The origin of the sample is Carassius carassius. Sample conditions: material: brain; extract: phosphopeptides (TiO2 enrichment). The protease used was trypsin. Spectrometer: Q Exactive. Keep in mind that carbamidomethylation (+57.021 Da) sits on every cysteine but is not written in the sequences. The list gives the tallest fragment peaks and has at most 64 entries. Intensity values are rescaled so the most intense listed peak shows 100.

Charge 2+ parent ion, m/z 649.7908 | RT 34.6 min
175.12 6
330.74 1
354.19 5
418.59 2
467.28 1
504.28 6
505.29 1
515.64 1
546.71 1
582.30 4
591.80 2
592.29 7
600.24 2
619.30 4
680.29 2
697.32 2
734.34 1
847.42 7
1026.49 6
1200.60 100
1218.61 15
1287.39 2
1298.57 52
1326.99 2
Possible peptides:
#1 RNT[+79.9663]LDDTLDR [very high, 99%]
Elemental formula: C48H84N17O23P
Theoretical neutral mass: 1297.5664 Da
Mass error: +0.5 ppm
Explained intensity: 41%
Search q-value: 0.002
Measured neutral mass: 1297.567 Da
Matched peaks:
175.12 6 y1
330.74 1 ?
354.19 5 b3-H3PO4
418.59 2 ?
467.28 1 b4-H3PO4
504.28 6 y4
505.29 1 ?
515.64 1 ?
546.71 1 ?
582.30 4 b5-H3PO4
591.80 2 ?
592.29 7 ?
600.24 2 ?
619.30 4 y5
680.29 2 b5
697.32 2 b6-H3PO4
734.34 1 y6
847.42 7 y7
1026.49 6 b9-H3PO4
1200.60 100 ?
1218.61 15 ?
1287.39 2 ?
1298.57 52 precursor
1326.99 2 ?